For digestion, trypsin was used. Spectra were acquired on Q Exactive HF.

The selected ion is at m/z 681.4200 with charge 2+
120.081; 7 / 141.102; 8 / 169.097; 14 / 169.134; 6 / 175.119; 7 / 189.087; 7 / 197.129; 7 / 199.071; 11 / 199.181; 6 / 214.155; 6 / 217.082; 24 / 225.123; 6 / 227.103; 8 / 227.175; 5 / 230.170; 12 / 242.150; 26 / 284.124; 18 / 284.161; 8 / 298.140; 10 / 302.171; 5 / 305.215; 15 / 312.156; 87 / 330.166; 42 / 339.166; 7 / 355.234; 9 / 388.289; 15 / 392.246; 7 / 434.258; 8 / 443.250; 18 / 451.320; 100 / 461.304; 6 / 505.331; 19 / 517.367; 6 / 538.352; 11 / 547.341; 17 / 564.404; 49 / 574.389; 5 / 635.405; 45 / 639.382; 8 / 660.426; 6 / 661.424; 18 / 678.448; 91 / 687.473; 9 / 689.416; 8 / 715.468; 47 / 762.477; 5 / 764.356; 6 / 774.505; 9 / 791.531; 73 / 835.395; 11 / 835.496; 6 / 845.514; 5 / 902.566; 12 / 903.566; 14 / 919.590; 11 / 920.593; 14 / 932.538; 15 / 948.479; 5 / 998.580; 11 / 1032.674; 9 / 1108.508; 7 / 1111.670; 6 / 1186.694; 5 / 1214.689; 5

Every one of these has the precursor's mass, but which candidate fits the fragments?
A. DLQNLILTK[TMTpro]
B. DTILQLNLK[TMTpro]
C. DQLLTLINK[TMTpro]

The answer is B. Match counts for b and y ions: 1 for A, 9 for B and 3 for C.

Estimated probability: 0.99
Peak identities:
a2	189.087
b2-H2O	199.071
int. IL-CO	199.181
int. LQ-CO	214.155
b2	217.082
int. IL	227.175
int. LQ	242.150
a3	302.171
intact tag	305.215
b3-H2O	312.156
b3	330.166
int. ILQ	355.234
b4	443.250
y1	451.320
y2	564.404
y3-NH3	661.424
y3	678.448
y4-NH3	774.505
y4	791.531
y5-NH3	902.566
y5	919.590
y6	1032.674